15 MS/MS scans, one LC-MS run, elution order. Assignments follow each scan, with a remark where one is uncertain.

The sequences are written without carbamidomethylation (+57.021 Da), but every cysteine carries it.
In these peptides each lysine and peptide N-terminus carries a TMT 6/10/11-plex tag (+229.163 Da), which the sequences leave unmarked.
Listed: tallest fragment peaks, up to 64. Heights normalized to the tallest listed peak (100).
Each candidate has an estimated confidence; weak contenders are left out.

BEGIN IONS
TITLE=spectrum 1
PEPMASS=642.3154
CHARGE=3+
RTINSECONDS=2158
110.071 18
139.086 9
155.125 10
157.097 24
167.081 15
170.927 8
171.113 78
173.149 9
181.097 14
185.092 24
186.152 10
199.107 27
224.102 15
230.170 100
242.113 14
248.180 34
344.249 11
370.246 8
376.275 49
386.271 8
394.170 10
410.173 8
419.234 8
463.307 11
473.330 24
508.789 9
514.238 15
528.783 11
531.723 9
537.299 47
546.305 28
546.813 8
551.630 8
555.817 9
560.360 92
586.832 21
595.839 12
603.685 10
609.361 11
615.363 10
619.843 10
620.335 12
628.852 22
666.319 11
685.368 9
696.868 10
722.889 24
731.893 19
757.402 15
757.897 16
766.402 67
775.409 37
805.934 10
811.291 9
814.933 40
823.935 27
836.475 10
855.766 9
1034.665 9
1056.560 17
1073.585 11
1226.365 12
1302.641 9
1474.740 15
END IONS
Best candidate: none found
Measured neutral mass: 1923.924 Da

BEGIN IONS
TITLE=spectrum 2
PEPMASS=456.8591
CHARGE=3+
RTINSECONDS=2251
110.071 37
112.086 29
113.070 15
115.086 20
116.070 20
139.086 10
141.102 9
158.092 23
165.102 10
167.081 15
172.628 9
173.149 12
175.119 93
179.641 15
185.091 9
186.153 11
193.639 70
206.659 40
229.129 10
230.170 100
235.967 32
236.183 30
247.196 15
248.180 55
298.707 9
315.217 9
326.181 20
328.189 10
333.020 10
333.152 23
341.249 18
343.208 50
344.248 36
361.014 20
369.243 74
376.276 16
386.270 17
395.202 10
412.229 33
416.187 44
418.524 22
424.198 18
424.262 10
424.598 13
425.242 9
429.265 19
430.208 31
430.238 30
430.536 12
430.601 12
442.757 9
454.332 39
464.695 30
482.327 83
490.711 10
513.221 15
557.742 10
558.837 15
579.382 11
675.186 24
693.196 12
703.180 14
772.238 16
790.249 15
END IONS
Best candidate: none found
Measured neutral mass: 1367.555 Da

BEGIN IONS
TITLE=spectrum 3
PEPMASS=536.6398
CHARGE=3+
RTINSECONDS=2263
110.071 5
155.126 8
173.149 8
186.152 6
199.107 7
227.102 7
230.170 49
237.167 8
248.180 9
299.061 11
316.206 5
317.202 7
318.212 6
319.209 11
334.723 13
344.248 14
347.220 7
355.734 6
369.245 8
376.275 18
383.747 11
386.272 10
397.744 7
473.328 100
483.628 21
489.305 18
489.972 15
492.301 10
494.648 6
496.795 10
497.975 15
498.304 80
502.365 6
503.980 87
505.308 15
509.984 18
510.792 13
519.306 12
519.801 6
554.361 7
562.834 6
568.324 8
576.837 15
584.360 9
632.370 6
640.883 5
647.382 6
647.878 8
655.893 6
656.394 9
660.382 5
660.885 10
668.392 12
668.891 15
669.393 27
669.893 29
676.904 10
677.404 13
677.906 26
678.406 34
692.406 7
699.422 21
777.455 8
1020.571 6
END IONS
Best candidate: RVS[+79.9663]RTPEPK (0.85) or RVSRT[+79.9663]PEPK (0.15)
The doubt is over which residue is modified.
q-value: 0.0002
From protein: Serine/arginine repetitive matrix protein 1 (SRRM1, Q8IYB3)
Measured neutral mass: 1606.898 Da
Explained peaks for the leading candidate: 376.275 (y1), 473.328 (y2), 237.167 (y2²⁺), 699.422 (y4), 386.272 (b1), 584.360 (y3-H2O), 562.834 (y8-H3PO4²⁺), 554.361 (b3-H3PO4), 355.734 (b4-H3PO4²⁺), 519.306 (b7-H3PO4²⁺), 503.980 (precursor-H3PO4³⁺), 230.170 (intact tag)

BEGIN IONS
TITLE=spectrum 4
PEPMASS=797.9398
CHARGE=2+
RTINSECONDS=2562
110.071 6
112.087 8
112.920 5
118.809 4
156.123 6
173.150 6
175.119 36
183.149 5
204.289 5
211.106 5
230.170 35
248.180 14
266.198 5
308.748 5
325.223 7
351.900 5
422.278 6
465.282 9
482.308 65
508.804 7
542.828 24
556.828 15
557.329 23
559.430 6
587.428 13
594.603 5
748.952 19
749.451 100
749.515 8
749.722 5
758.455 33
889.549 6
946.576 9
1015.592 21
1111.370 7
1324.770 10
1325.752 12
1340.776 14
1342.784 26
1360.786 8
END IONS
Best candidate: KTGGSGS[+79.9663]PPLR (0.95)
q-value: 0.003
From protein: AP-4 complex accessory subunit RUSC2 (RUSC2, Q8N2Y8)
Measured neutral mass: 1593.865 Da
Explained peaks: 175.119 (y1), 482.308 (y4), 587.428 (b1), 889.549 (b5), 946.576 (b6), 465.282 (y4-NH3), 1015.592 (b7-H3PO4), 556.828 (b8-H3PO4²⁺), 559.430 (a1), 748.952 (precursor-H3PO4²⁺), 112.087 (imm R-NH3), 230.170 (intact tag)

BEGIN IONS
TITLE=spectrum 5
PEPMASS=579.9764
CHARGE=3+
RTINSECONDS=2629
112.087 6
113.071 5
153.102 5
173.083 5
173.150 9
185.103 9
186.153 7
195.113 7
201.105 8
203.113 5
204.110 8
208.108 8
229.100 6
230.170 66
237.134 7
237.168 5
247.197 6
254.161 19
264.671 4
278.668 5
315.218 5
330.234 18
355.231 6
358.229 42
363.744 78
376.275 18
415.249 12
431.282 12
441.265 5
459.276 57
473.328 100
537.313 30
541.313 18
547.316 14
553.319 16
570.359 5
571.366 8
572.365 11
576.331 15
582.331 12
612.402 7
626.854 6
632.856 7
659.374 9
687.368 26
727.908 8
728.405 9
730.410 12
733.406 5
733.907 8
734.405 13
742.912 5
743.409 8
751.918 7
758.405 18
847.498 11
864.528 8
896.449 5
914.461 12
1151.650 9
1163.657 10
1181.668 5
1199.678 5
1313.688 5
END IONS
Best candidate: QTPMASS[+79.9663]PRPK (0.85) or QTPMAS[+79.9663]SPRPK (0.10)
The doubt is over which residue is modified.
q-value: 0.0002
From protein: Heterochromatin protein 1-binding protein 3 (HP1BP3, Q5SSJ5)
Measured neutral mass: 1736.907 Da
Explained peaks for the leading candidate: 376.275 (y1), 473.328 (y2), 237.168 (y2²⁺), 315.218 (y3²⁺), 363.744 (y4²⁺), 358.229 (b1), 459.276 (b2), 687.368 (b4), 758.405 (b5), 612.402 (y3-NH3), 355.231 (y4-NH3²⁺), 1181.668 (y9-H3PO4), 441.265 (b2-H2O), 914.461 (b7-H3PO4), 330.234 (a1), 431.282 (a2), 659.374 (a4), 730.410 (a5), 547.316 (precursor-H3PO4³⁺), 201.105 (internal PM-CO), 229.100 (internal PM), 254.161 (internal PR), 112.087 (imm R-NH3), 230.170 (intact tag)

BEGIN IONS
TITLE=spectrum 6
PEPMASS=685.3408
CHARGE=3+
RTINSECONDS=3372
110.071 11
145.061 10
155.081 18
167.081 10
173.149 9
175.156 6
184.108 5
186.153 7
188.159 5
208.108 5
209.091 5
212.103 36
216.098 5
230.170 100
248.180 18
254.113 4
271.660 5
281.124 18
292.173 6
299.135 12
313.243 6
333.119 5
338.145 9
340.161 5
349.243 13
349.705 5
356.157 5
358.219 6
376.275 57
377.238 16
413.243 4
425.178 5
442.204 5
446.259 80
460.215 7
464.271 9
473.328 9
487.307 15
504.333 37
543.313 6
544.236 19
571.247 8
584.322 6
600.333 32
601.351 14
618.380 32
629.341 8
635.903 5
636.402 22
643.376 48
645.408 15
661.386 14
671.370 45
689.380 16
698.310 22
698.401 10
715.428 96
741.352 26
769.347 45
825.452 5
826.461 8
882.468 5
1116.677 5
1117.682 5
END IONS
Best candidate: FS[+79.9663]PGAPGGSGSQPNQK (0.99)
From protein: Zyxin (ZYX, Q15942)
Measured neutral mass: 2053.001 Da
Explained peaks: 376.275 (y1), 504.333 (y2), 618.380 (y3), 715.428 (y4), 358.219 (y4²⁺), 377.238 (b1), 544.236 (b2), 698.310 (b4), 769.347 (b5), 487.307 (y2-NH3), 601.351 (y3-NH3), 698.401 (y4-NH3), 349.705 (y4-NH3²⁺), 826.461 (y5-NH3), 446.259 (b2-H3PO4), 543.313 (b3-H3PO4), 600.333 (b4-H3PO4), 671.370 (b5-H3PO4), 825.452 (b7-H3PO4), 882.468 (b8-H3PO4), 349.243 (a1), 741.352 (a5), 145.061 (internal GS), 155.081 (internal PG), 184.108 (internal PN-CO), 212.103 (internal PN), 216.098 (internal SQ), 299.135 (internal PGGS), 340.161 (internal QPN), 356.157 (internal PGGSG), 230.170 (intact tag)

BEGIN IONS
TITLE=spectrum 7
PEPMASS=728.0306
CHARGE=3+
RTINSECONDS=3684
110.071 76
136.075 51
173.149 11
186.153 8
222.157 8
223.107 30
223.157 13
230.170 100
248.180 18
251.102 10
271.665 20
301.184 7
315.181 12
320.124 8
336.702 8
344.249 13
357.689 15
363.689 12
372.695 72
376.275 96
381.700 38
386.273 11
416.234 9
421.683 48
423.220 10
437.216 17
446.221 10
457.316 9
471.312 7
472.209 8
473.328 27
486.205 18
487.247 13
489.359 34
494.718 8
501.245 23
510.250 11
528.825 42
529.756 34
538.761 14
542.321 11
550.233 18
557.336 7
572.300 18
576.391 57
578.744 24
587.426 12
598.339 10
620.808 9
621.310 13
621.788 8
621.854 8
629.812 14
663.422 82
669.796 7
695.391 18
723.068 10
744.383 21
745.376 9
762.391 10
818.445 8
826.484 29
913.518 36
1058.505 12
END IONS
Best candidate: RSS[+79.9663]SDEQGLSYSSLK (0.60) or RS[+79.9663]SSDEQGLSYSSLK (0.30) or RSSS[+79.9663]DEQGLSYSSLK (0.05)
The doubt is over which residue is modified.
From protein: Interleukin-1 receptor accessory protein (IL1RAP, Q9NPH3)
Measured neutral mass: 2181.070 Da
Explained peaks for the leading candidate: 376.275 (y1), 489.359 (y2), 576.391 (y3), 663.422 (y4), 826.484 (y5), 913.518 (y6), 386.273 (b1), 421.683 (b5²⁺), 486.205 (b6²⁺), 550.233 (b7²⁺), 578.744 (b8²⁺), 271.665 (b3-H3PO4²⁺), 315.181 (b4-H3PO4²⁺), 744.383 (b5-H3PO4), 372.695 (b5-H3PO4²⁺), 437.216 (b6-H3PO4²⁺), 501.245 (b7-H3PO4²⁺), 1058.505 (b8-H3PO4), 529.756 (b8-H3PO4²⁺), 629.812 (b10-H3PO4²⁺), 669.796 (b10-H2O²⁺), 223.107 (internal SY-CO), 251.102 (internal SY), 136.075 (imm Y), 230.170 (intact tag)

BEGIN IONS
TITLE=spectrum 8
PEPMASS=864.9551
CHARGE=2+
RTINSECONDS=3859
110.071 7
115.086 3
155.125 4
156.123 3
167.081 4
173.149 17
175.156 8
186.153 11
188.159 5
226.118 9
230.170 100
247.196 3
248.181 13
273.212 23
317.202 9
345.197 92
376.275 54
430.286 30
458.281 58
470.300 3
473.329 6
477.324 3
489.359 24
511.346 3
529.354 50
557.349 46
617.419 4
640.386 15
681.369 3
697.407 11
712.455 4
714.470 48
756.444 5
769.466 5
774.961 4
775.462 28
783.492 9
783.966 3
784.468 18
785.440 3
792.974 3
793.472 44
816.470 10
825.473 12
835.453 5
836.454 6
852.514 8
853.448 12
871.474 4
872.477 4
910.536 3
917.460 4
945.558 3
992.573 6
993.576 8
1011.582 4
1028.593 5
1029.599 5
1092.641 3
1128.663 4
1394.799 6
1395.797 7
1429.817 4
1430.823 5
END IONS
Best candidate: DLVM[+15.9949]GSS[+79.9663]PQLK (0.90) or DLVM[+15.9949]GS[+79.9663]SPQLK (0.10)
The doubt is over which residue is modified.
From protein: Ankyrin repeat domain-containing protein SOWAHC (SOWAHC, Q53LP3)
Measured neutral mass: 1727.896 Da
Explained peaks for the leading candidate: 376.275 (y1), 489.359 (y2), 617.419 (y3), 714.470 (y4), 345.197 (b1), 458.281 (b2), 557.349 (b3), 783.492 (y5-H3PO4), 640.386 (b4-CH4SO), 697.407 (b5-CH4SO), 917.460 (b7-H3PO4), 317.202 (a1), 430.286 (a2), 529.354 (a3), 226.118 (internal PQ), 230.170 (intact tag)

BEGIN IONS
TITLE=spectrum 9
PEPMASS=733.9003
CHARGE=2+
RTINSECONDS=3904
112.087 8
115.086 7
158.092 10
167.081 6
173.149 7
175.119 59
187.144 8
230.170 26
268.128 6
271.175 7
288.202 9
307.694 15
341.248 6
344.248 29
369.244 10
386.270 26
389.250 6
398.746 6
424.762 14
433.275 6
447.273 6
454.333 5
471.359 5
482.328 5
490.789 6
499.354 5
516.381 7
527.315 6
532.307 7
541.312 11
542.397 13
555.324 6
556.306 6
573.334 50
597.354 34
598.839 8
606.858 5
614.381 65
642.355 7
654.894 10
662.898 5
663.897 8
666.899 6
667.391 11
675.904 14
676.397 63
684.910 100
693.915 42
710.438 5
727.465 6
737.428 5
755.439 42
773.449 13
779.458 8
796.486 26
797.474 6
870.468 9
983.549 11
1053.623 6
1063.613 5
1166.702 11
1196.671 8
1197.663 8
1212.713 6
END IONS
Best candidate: RIDIS[+79.9663]PSTLR (0.99)
From protein: Bcl-2-associated transcription factor 1 (BCLAF1, Q9NYF8)
Measured neutral mass: 1465.786 Da
Explained peaks: 175.119 (y1), 288.202 (y2), 389.250 (y3), 573.334 (y5), 386.270 (b1), 499.354 (b2), 614.381 (b3), 727.465 (b4), 158.092 (y1-NH3), 271.175 (y2-NH3), 555.324 (y5-H2O), 556.306 (y5-NH3), 642.355 (y6-H3PO4), 755.439 (y7-H3PO4), 870.468 (y8-H3PO4), 983.549 (y9-H3PO4), 482.328 (b2-NH3), 597.354 (b3-NH3), 710.438 (b4-NH3), 796.486 (b5-H3PO4), 398.746 (b5-H3PO4²⁺), 447.273 (b6-H3PO4²⁺), 490.789 (b7-H3PO4²⁺), 541.312 (b8-H3PO4²⁺), 471.359 (a2), 684.910 (precursor-H3PO4²⁺), 112.087 (imm R-NH3), 230.170 (intact tag)

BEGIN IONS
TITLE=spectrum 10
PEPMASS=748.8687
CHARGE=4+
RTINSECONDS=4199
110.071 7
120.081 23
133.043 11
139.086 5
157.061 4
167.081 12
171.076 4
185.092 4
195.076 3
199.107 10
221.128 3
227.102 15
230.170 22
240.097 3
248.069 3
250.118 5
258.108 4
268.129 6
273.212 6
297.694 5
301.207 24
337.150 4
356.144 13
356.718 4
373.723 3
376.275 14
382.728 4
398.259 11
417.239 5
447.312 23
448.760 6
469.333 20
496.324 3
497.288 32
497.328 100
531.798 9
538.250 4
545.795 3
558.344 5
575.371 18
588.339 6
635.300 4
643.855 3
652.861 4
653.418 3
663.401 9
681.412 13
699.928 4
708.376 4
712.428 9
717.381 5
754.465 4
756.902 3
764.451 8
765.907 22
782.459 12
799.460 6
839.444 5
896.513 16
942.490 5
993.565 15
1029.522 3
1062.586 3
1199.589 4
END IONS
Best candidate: APVPSTCSSTFPEELS[+79.9663]PPSHQAK (0.99)
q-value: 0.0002
From protein: Nuclear mitotic apparatus protein 1 (NUMA1, Q14980)
Measured neutral mass: 2991.446 Da
Explained peaks: 376.275 (y1), 447.312 (y2), 575.371 (y3), 712.428 (y4), 356.718 (y4²⁺), 799.460 (y5), 896.513 (y6), 448.760 (y6²⁺), 993.565 (y7), 497.288 (y7²⁺), 301.207 (b1), 398.259 (b2), 497.328 (b3), 681.412 (b5), 782.459 (b6), 942.490 (b7), 1029.522 (b8), 558.344 (y3-NH3), 1062.586 (y8-H3PO4), 531.798 (y8-H3PO4²⁺), 588.339 (y9-H3PO4²⁺), 652.861 (y10-H3PO4²⁺), 717.381 (y11-H3PO4²⁺), 765.907 (y12-H3PO4²⁺), 839.444 (y13-H3PO4²⁺), 663.401 (b5-H2O), 764.451 (b6-H2O), 1199.589 (b10-H2O), 273.212 (a1), 469.333 (a3), 653.418 (a5), 754.465 (a6), 167.081 (internal PS-H2O), 185.092 (internal PS), 199.107 (internal PE-CO), 227.102 (internal PE), 248.069 (internal CS), 356.144 (internal PEE), 110.071 (imm H), 120.081 (imm F), 133.043 (imm C(cam)), 230.170 (intact tag)

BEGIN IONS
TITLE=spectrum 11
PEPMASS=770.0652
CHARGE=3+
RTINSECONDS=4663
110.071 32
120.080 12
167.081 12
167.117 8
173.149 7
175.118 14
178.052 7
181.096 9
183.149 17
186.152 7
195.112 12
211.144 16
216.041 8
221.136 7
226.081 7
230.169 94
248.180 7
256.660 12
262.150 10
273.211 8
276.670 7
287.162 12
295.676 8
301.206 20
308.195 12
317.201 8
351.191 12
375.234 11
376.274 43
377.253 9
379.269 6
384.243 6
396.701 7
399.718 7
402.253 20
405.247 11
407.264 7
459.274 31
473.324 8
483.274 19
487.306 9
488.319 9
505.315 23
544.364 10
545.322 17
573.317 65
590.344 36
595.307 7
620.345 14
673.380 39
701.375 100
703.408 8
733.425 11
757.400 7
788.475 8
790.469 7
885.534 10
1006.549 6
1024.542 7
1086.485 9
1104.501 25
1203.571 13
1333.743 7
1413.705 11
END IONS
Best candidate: ATGNQPPPLVGTY[+79.9663]NTLLSR (0.98)
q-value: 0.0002
From protein: Discoidin, CUB and LCCL domain-containing protein 2 (DCBLD2, Q96PD2)
Measured neutral mass: 2307.174 Da
Explained peaks: 175.118 (y1), 262.150 (y2), 375.234 (y3), 488.319 (y4), 703.408 (y6), 1104.501 (y9), 1203.571 (y10), 1413.705 (y12), 301.206 (b1), 402.253 (b2), 459.274 (b3), 573.317 (b4), 701.375 (b5), 1086.485 (y9-H2O), 384.243 (b2-H2O), 273.211 (a1), 545.322 (a4), 673.380 (a5), 308.195 (internal PPL), 405.247 (internal PPPL), 407.264 (internal PPLV), 216.041 (imm Y(ph)), 230.169 (intact tag)

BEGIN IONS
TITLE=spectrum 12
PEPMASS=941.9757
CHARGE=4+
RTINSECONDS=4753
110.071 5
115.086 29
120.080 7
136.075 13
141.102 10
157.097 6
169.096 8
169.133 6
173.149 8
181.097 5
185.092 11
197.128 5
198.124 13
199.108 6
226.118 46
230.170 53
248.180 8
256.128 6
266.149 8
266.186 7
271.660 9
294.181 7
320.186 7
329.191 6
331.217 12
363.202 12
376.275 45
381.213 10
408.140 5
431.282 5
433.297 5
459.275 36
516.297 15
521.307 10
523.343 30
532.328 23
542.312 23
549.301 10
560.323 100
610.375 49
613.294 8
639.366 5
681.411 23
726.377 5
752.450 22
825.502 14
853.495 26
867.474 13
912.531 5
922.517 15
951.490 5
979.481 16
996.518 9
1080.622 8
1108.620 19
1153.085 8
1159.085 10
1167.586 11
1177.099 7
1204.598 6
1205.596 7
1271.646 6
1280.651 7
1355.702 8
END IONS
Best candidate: TQTPPVSPAPQPTEERLPSS[+79.9663]PVYEDAASFK (0.55) or TQTPPVSPAPQPTEERLPS[+79.9663]SPVYEDAASFK (0.15) or TQTPPVSPAPQPT[+79.9663]EERLPSSPVYEDAASFK (0.15) or TQTPPVS[+79.9663]PAPQPTEERLPSSPVYEDAASFK (0.05)
The doubt is over which residue is modified.
From protein: Src substrate cortactin (CTTN, Q14247)
Measured neutral mass: 3763.874 Da
Explained peaks for the leading candidate: 376.275 (y1), 523.343 (y2), 610.375 (y3), 681.411 (y4), 752.450 (y5), 867.474 (y6), 996.518 (y7), 1355.702 (y10), 331.217 (b1), 459.275 (b2), 560.323 (b3), 853.495 (b6), 1108.620 (b9), 1205.596 (b20²⁺), 1167.586 (y19-H3PO4²⁺), 542.312 (b3-H2O), 639.366 (b4-H2O), 922.517 (b7-H2O), 431.282 (a2), 532.328 (a3), 825.502 (a6), 1080.622 (a9), 141.102 (internal PA-CO), 157.097 (internal SP-CO), 169.096 (internal PA), 169.133 (internal PV-CO), 181.097 (internal TP-H2O), 185.092 (internal SP), 197.128 (internal PV), 198.124 (internal PQ-CO), 199.108 (internal TP), 226.118 (internal PQ), 256.128 (internal SPA), 266.149 (internal PAP), 294.181 (internal PPV), 381.213 (internal PPVS), 408.140 (internal YED), 549.301 (internal PPVSPA), 613.294 (internal PTEER), 726.377 (internal PTEERL), 120.080 (imm F), 136.075 (imm Y), 230.170 (intact tag)

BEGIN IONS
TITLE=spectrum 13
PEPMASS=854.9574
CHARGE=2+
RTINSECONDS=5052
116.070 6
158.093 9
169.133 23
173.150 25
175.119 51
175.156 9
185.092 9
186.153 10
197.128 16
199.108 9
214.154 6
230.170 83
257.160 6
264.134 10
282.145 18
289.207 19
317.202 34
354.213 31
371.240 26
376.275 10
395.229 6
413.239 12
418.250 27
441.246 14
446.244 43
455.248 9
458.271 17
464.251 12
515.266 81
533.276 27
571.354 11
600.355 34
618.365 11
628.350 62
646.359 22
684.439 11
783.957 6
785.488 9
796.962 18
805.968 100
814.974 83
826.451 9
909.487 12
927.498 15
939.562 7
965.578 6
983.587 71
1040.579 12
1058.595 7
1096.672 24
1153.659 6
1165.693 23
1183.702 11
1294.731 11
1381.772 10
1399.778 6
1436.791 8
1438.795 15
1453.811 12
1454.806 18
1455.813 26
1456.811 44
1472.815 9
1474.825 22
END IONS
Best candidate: no peptide assigned
Measured neutral mass: 1707.900 Da

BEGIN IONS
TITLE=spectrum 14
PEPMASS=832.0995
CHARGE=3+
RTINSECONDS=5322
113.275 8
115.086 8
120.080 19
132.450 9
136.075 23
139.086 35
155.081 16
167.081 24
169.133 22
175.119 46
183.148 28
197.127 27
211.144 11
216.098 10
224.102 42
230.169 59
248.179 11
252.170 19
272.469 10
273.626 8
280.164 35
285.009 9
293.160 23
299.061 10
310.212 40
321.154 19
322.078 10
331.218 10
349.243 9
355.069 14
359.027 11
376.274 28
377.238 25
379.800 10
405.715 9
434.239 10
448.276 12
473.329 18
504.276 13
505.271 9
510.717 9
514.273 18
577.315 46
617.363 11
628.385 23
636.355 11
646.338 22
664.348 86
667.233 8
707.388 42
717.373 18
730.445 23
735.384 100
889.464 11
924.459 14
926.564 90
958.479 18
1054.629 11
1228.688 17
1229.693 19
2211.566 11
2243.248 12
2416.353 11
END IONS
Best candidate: no peptide assigned
Measured neutral mass: 2493.277 Da

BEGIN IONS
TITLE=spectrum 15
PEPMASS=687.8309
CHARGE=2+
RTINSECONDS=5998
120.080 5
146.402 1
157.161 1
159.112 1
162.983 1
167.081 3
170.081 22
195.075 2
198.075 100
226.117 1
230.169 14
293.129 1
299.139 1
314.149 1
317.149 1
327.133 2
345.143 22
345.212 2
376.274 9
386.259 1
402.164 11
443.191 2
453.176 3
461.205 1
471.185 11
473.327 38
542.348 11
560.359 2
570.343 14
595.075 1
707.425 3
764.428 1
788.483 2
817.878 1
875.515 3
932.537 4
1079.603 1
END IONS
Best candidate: no confident match
Measured neutral mass: 1373.647 Da

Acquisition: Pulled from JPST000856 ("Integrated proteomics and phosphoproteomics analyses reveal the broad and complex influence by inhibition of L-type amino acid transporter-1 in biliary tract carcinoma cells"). Organism(s): Homo sapiens. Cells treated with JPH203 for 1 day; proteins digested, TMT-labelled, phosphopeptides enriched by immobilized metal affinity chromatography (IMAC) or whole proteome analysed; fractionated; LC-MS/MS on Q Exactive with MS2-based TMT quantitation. Sample details: strain: HuCCT1; material: biliary tract cancer cells; extract: IMAC phosphopeptide enrichment. Cleaved with trypsin. The mass spectrometer used for acquisition was Q Exactive.